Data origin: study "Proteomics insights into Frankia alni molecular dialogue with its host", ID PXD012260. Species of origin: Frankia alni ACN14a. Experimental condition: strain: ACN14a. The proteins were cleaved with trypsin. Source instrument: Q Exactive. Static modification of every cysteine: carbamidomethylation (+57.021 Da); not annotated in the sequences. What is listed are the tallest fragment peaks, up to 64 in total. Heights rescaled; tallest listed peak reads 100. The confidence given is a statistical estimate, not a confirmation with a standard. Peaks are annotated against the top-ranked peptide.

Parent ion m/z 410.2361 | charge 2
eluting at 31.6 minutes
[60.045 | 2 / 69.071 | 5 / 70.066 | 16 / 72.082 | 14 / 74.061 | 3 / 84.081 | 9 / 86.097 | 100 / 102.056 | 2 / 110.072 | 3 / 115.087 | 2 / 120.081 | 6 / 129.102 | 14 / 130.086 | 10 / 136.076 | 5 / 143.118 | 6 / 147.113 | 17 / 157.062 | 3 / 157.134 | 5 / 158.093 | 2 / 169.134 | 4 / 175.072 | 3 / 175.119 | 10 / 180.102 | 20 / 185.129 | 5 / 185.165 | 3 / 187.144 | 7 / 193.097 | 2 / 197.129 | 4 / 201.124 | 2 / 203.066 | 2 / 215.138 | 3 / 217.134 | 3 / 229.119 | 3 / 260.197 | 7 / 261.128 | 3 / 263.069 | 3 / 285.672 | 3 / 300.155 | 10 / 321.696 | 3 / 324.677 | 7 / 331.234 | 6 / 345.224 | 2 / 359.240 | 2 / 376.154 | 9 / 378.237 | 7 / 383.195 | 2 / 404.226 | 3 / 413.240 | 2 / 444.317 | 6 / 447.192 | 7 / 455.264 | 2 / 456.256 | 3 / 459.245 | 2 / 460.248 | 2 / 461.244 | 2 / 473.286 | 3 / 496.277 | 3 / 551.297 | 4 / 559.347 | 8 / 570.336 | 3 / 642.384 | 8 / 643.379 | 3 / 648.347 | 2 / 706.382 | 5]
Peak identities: 147.11 (y1+), 260.20 (y2+), 331.23 (y3+), 444.32 (y4+), 559.35 (y5+), 706.38 (y6+), 261.13 (b2+), 376.15 (b3+), 129.10 (y1-H2O+), 130.09 (y1-NH3+), 642.38 (y6-CH4SO+), 197.13 (b2-CH4SO+), 496.28 (b5-CH4SO+), 378.24 (prec-CH4SO++), 157.13 (int. LA-CO), 185.13 (int. LA), 201.12 (int. DL-CO), 229.12 (int. DL), 263.07 (int. M[Oxidation]D), 300.16 (int. DLA), 413.24 (int. DLAL), 447.19 (int. M[Oxidation]DLA), 84.08 (Imm-K-NH3), 86.10 (Imm-L/I)
Peptide matches:
  IM[Oxidation]DLALK - 99%
Formula: C36H66N8O11S | Calculated monoisotopic mass: 818.4572 Da | Bond coverage: 6 of 6 | From protein: Propionyl-CoA carboxylase beta chain (PCCase) (Propanoyl-CoA:carbon dioxide ligase) (pcc, Q0RRE6) | Protein positions: 79-85 | Organism: Frankia alni